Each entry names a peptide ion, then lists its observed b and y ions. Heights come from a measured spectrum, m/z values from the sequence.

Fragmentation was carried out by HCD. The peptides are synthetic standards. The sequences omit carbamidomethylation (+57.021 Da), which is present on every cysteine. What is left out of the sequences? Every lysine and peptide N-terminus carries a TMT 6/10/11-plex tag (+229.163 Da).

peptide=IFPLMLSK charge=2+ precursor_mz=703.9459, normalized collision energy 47
• 343.254 (100) b1
• 376.276 (25) y1
• 463.308 (37) y2
• 490.323 (38) b2
• 576.392 (21) y3
• 587.375 (5) b3
• 700.460 (11) b4
• 707.432 (13) y4
• 820.516 (4) y5
• 831.500 (4) b5
• 917.569 (11) y6
• 1064.638 (3) y7

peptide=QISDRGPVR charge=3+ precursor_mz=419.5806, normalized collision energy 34
• 175.119 (82) y1
• 186.124 (6) y3(2+)
• 214.634 (3) y4(2+)
• 274.187 (6) y2
• 292.685 (100) y5(2+)
• 350.198 (6) y6(2+)
• 358.229 (50) b1
• 371.240 (15) y3
• 393.714 (3) y7(2+)
• 415.240 (32) b5(2+)
• 428.262 (53) y4
• 443.751 (35) b6(2+)
• 450.257 (15) y8(2+)
• 471.313 (24) b2
• 492.277 (15) b7(2+)
• 541.811 (53) b8(2+)
• 558.345 (12) b3
• 584.363 (3) y5
• 673.372 (35) b4

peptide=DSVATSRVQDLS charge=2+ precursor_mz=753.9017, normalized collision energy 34
• 345.197 (42) b1
• 432.229 (15) b2
• 473.761 (12) b7(2+)
• 531.298 (15) b3
• 587.325 (8) b9(2+)
• 602.335 (19) b4
• 644.838 (100) b10(2+)
• 701.380 (15) b11(2+)
• 703.382 (12) b5
• 905.469 (4) y8
• 976.506 (8) y9
• 1075.574 (4) y10
• 1162.606 (12) y11

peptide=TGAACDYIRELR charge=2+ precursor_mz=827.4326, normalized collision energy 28
• 175.119 (43) y1
• 288.203 (61) y2
• 331.218 (22) b1
• 388.239 (13) b2
• 417.246 (14) y3
• 425.251 (3) y6(2+)
• 459.276 (21) b3
• 530.314 (14) b4
• 619.313 (7) b9(2+)
• 662.327 (9) y11(2+)
• 683.835 (11) b10(2+)
• 740.377 (20) b11(2+)
• 805.371 (100) b6
• 849.494 (51) y6
• 968.435 (18) b7
• 1081.519 (13) b8
• 1124.552 (6) y8
• 1195.589 (9) y9
• 1237.620 (8) b9
• 1323.647 (12) y11
• 1366.662 (23) b10
• 1479.746 (30) b11

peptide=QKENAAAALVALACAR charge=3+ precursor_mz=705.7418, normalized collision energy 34
• 175.119 (27) y1
• 246.156 (5) y2
• 358.229 (10) b1
• 406.187 (4) y3
• 422.768 (15) b3(2+)
• 477.224 (13) y4
• 479.790 (40) b4(2+)
• 515.308 (43) b5(2+)
• 550.827 (65) b6(2+)
• 586.345 (76) b7(2+)
• 590.308 (17) y5
• 621.864 (100) b8(2+)
• 661.345 (43) y6
• 678.406 (52) b9(2+)
• 727.940 (23) b10(2+)
• 760.413 (39) y7
• 763.459 (18) b11(2+)
• 820.001 (3) b12(2+)
• 844.529 (3) b3
• 855.519 (1) b13(2+)
• 873.497 (24) y8
• 879.498 (7) y15(2+)
• 935.535 (3) b14(2+)
• 944.535 (31) y9
• 958.572 (4) b4
• 971.053 (9) b15(2+)
• 1015.572 (25) y10
• 1029.609 (3) b5
• 1086.609 (18) y11
• 1100.646 (4) b6
• 1157.646 (8) y12
• 1171.684 (4) b7
• 1242.721 (5) b8
• 1271.689 (7) y13
• 1355.805 (2) b9
• 1400.731 (3) y14

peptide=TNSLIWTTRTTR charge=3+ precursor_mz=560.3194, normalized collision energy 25
• 175.119 (63) y1
• 317.685 (8) y5(2+)
• 331.218 (6) b1
• 368.209 (6) y6(2+)
• 377.214 (11) y3
• 461.249 (18) y7(2+)
• 532.293 (37) b3
• 574.333 (8) y9(2+)
• 634.363 (9) y5
• 645.377 (80) b4
• 651.872 (18) b9(2+)
• 674.870 (17) y11(2+)
• 702.396 (12) b10(2+)
• 735.411 (12) y6
• 752.920 (100) b11(2+)
• 758.461 (84) b5
• 921.490 (7) y7

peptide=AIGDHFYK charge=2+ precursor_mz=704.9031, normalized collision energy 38
• 301.207 (53) b1
• 376.276 (49) y1
• 414.291 (18) b2
• 471.313 (7) b3
• 539.339 (43) y2
• 554.803 (7) y7(2+)
• 586.340 (100) b4
• 686.407 (33) y3
• 723.399 (29) b5
• 823.466 (50) y4
• 870.467 (15) b6
• 995.515 (17) y6
• 1033.530 (9) b7
• 1108.599 (12) y7

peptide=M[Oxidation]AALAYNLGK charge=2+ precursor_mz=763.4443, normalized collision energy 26
• 376.276 (77) y1
• 377.206 (57) b1
• 433.297 (84) y2
• 448.243 (36) b2
• 519.280 (46) b3
• 546.381 (32) y3
• 632.364 (54) b4
• 660.424 (64) y4
• 703.401 (84) b5
• 823.488 (88) y5
• 866.464 (26) b6
• 894.525 (100) y6
• 980.507 (19) b7
• 1007.609 (65) y7
• 1078.646 (46) y8
• 1093.591 (27) b8
• 1149.683 (54) y9

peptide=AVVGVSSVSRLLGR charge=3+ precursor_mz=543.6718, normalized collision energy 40
• 175.119 (36) y1
• 232.140 (13) y2
• 301.207 (29) b1
• 307.708 (3) y5(2+)
• 345.224 (11) y3
• 351.224 (4) y6(2+)
• 400.276 (43) b2
• 400.759 (3) y7(2+)
• 444.275 (4) y8(2+)
• 458.309 (21) y4
• 487.791 (4) y9(2+)
• 499.344 (26) b3
• 537.325 (4) y10(2+)
• 556.366 (100) b4
• 565.836 (13) y11(2+)
• 586.353 (14) b10(2+)
• 614.410 (1) y5
• 615.370 (23) y12(2+)
• 642.896 (4) b11(2+)
• 655.434 (26) b5
• 664.904 (20) y13(2+)
• 699.438 (5) b12(2+)
• 701.442 (6) y6
• 727.948 (15) b13(2+)
• 742.466 (13) b6
• 829.498 (11) b7
• 887.542 (2) y8
• 928.567 (3) b8
• 974.574 (15) y9
• 1015.599 (2) b9
• 1073.643 (6) y10
• 1130.664 (7) y11
• 1229.732 (3) y12

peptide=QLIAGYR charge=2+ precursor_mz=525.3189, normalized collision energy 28
• 175.119 (100) y1
• 338.182 (5) y2
• 358.229 (56) b1
• 395.204 (5) y3
• 466.241 (18) y4
• 471.313 (34) b2
• 579.325 (21) y5
• 584.397 (47) b3
• 655.434 (33) b4
• 692.409 (30) y6
• 712.456 (49) b5
• 875.519 (34) b6

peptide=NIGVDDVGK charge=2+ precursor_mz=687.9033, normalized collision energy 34
• 344.213 (100) b1
• 376.276 (22) y1
• 433.297 (46) y2
• 457.297 (46) b2
• 514.319 (25) b3
• 532.366 (68) y3
• 613.387 (18) b4
• 647.393 (46) y4
• 728.414 (35) b5
• 762.419 (21) y5
• 843.441 (37) b6
• 861.488 (5) y6
• 918.509 (30) y7
• 942.509 (8) b7
• 999.531 (3) b8
• 1031.593 (12) y8